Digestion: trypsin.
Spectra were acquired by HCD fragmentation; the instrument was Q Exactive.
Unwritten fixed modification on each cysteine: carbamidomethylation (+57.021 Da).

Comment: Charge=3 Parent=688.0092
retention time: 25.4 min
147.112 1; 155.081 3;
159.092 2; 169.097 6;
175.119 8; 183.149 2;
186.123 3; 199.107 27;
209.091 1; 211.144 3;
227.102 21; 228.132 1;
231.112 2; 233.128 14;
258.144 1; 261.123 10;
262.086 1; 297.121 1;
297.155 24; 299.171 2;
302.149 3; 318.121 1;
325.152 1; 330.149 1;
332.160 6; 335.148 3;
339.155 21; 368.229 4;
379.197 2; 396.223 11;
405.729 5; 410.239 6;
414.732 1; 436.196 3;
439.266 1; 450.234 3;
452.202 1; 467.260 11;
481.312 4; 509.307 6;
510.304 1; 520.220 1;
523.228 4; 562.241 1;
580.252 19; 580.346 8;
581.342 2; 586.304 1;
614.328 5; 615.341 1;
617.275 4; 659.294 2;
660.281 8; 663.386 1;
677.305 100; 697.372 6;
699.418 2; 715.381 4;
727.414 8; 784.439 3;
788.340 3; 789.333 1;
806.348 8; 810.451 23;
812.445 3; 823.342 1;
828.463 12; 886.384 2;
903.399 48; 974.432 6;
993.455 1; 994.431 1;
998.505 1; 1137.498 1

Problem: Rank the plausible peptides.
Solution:
1) LPAQVAFTPYAPEPGSTCR (almost certain, 99%)

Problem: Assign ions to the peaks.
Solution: 155.081 (internal-PG) | 169.097 (internal-PA) | 175.119 (y1) | 183.149 (a2) | 199.107 (internal-TP) | 209.091 (internal-PE-H2O) | 211.144 (b2) | 227.102 (internal-PE) | 228.132 (internal-QV) | 233.128 (internal-PY-CO) | 261.123 (internal-PY) | 262.086 (internal-TC) | 297.155 (internal-PAQ) | 299.171 (internal-AQV) | 318.121 (y2-NH3) | 330.149 (y6-H2O++) | 332.160 (internal-PYA) | 335.148 (y2) | 339.155 (y6++) | 396.223 (internal-PAQV) | 410.239 (b4) | 436.196 (y3) | 452.202 (y8++) | 467.260 (internal-PAQVA) | 481.312 (a5) | 509.307 (b5) | 523.228 (y4) | 562.241 (y5-H2O) | 580.252 (y5) | 580.346 (b6) | 614.328 (internal-PAQVAF) | 659.294 (y6-H2O) | 660.281 (y6-NH3) | 677.305 (y6) | 699.418 (a7) | 727.414 (b7) | 788.340 (y7-H2O) | 806.348 (y7) | 810.451 (b8-H2O) | 828.463 (b8) | 903.399 (y8) | 974.432 (y9) | 1137.498 (y10)